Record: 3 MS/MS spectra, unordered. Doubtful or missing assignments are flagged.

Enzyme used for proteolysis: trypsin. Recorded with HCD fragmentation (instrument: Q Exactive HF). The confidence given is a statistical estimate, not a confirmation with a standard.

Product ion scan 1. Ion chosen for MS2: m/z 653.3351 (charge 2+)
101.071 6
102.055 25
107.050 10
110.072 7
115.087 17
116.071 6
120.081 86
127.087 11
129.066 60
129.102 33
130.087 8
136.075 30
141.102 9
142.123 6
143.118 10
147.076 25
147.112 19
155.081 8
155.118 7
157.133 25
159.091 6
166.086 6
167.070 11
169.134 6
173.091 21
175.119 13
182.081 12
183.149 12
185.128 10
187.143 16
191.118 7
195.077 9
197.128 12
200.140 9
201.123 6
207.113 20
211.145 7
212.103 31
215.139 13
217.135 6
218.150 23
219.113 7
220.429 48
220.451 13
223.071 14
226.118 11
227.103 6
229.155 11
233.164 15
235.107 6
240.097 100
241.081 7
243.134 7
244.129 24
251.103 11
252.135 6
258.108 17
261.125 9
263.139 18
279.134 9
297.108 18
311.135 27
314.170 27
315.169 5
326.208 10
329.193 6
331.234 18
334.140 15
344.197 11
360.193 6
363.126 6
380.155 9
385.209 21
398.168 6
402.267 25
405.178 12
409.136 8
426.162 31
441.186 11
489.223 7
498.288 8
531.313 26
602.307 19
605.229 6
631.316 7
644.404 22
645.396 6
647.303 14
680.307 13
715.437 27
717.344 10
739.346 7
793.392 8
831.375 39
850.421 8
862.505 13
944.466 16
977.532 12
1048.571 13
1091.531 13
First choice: EQADFAIEALAK
Certainty: fairly confident, 90%
Share of listed intensity explained: 40%; Cleavages seen: 10 of 11
What each peak is: 240.097 -> b2-H2O, 120.081 -> Imm-F, 129.102 -> y1-H2O, 426.162 -> b4-H2O, 715.437 -> y7, 314.170 -> int(AIE), 311.135 -> b3-H2O, 531.313 -> y5, 102.055 -> a1, 402.267 -> y4, 218.150 -> y2, 644.404 -> y6, 385.209 -> int(AIEA), 147.112 -> y1, 331.234 -> y3, 258.108 -> b2, 334.140 -> int(ADF), 1048.571 -> y10, 862.505 -> y8, 977.532 -> y9, 405.178 -> int(ADFA), 200.140 -> y2-H2O, 130.087 -> y1-NH3, 241.081 -> b2-NH3, 101.071 -> Imm-Q, 201.123 -> y2-NH3

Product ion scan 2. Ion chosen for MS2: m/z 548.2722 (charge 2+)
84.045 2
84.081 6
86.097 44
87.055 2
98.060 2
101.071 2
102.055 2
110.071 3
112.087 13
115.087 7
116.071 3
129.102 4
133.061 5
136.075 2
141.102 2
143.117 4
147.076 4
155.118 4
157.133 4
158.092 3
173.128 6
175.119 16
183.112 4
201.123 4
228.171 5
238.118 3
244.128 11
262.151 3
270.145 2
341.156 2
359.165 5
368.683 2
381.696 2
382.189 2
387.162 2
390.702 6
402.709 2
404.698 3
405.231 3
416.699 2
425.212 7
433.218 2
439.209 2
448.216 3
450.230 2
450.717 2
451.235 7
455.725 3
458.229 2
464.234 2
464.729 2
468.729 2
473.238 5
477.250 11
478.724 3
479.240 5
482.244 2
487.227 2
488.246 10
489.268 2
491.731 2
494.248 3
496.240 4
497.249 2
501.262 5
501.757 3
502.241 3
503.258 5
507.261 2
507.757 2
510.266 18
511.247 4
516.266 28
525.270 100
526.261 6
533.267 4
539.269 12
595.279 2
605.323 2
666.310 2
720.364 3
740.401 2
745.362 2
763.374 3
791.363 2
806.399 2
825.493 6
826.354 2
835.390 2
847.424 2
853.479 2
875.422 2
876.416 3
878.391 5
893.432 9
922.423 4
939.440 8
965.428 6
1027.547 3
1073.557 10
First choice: not identified

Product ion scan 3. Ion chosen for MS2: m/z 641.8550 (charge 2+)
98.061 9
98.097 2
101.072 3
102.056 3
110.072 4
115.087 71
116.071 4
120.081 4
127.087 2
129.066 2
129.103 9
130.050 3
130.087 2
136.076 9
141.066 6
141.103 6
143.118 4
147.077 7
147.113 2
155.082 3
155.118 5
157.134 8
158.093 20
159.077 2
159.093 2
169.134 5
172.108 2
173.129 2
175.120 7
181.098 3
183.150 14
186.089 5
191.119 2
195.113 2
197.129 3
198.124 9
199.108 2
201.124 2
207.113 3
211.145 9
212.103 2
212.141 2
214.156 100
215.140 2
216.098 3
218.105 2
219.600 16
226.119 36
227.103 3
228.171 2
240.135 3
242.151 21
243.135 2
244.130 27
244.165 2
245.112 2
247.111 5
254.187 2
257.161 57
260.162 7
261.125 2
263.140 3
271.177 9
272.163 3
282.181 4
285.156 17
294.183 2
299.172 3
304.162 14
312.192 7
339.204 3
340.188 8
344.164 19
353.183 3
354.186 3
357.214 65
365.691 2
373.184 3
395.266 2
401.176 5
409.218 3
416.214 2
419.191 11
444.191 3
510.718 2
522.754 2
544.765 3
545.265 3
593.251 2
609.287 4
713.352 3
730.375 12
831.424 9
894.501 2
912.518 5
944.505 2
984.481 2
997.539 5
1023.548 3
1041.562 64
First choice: not identified